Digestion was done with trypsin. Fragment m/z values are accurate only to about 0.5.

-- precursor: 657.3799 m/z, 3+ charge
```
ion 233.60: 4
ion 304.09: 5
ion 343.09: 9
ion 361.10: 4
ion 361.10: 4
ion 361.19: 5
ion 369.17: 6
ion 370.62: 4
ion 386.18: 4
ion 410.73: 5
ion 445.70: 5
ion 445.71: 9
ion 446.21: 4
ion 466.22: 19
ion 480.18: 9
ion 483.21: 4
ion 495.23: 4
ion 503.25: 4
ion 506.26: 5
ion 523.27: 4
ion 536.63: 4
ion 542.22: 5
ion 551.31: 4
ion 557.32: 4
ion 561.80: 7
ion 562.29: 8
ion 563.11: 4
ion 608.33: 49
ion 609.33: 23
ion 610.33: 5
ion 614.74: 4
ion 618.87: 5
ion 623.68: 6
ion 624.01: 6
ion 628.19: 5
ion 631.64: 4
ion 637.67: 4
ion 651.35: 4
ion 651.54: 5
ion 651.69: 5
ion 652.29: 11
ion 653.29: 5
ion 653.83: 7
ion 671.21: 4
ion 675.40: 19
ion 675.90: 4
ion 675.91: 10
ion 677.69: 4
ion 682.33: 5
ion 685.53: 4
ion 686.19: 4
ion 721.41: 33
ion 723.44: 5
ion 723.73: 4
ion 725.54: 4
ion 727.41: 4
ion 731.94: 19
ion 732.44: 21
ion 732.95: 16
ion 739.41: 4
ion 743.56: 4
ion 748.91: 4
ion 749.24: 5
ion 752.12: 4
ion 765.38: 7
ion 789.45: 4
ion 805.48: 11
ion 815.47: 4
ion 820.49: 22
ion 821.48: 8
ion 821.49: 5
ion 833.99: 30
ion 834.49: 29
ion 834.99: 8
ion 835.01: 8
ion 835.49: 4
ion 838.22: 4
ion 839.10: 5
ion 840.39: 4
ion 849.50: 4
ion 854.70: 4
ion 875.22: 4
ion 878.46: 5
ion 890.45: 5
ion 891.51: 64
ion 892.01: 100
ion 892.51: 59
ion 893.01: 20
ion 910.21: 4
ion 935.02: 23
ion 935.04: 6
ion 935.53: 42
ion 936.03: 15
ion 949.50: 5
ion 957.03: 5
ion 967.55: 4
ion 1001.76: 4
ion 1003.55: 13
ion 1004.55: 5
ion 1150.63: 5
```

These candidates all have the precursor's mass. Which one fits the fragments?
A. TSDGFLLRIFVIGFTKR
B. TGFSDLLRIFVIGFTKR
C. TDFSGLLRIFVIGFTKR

Candidate A. The b and y ion matches total 22 for A, 18 for B and 17 for C.

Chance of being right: 99%
Peak labels: y(4) = 551.31, y(5) = 608.33, y(6) = 721.41, y(7) = 820.49, y(8) = 967.55, y(11)++ = 675.40, y(12)++ = 732.44, y(13)++ = 805.48, y(14)++ = 833.99, y(15)++ = 892.01, y(16)++ = 935.53, b(3) = 304.09, b(8) = 890.45, b(8)++ = 445.71, b(9) = 1003.55, b(10) = 1150.63, b(4)-H2O = 343.09, a(5) = 480.18, y(5) isotope = 609.33, y(7) isotope = 821.48, b(9) isotope = 1004.55